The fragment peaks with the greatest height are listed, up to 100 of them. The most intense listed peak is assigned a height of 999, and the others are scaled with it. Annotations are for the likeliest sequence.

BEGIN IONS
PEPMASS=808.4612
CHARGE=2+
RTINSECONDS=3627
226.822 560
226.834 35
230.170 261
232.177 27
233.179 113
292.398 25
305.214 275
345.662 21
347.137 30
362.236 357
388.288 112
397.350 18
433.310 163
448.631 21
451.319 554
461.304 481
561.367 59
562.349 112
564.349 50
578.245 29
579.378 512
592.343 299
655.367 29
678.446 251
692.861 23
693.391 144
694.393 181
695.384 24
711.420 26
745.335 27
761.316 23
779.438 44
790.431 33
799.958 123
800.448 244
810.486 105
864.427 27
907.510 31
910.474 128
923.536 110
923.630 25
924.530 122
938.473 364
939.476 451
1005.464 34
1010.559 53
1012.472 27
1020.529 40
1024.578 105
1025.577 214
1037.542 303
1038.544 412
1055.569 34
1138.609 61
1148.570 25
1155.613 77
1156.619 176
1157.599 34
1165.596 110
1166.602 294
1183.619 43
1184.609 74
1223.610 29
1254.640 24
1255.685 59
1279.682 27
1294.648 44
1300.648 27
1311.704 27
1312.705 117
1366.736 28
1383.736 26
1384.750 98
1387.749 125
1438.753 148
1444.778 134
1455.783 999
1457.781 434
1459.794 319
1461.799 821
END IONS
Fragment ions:
- 451.319: y(1) +K(tmtpro)
- 579.378: y(2) +Q
- 678.446: y(3) +V
- 923.536: y(5) +NM
- 1024.578: y(6) +T
- 1155.613: y(7) +M
- 362.236: b(1) +(tmtpro)-G
- 461.304: b(2) +V
- 592.343: b(3) +M
- 693.391: b(4) +T
- 938.473: b(6) +NM
- 1037.542: b(7) +V
- 1165.596: b(8) +Q
- 561.367: y(2)-18
- 562.349: y(2)-17
- 1148.570: b(8)-17
- 433.310: a(2)
- 564.349: a(3)
- 910.474: a(6)
- 347.137: MTN internal
- 305.214: intact tag
Candidates:
- (tmtpro)-GVMTNMVQK(tmtpro)	0.99
Calculated mass: 1614.9083 Da | Mass error: -0.3 ppm | Matched intensity: 37% | Cleavages seen: 7 of 8 | Observed mass: 1614.908 Da | Stretches of unproven order: N5-M6

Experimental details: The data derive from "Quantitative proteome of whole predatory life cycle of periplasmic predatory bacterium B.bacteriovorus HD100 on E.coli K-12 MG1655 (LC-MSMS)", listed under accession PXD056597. The specimen is from Bdellovibrio bacteriovorus HD100. The sample: strain: HD100 and K-12 MG1655; material: cell pellet; genotype: wild type; medium: Ca/HEPES buffer. The proteins underwent trypsin digestion. Measured on Orbitrap Fusion Lumos.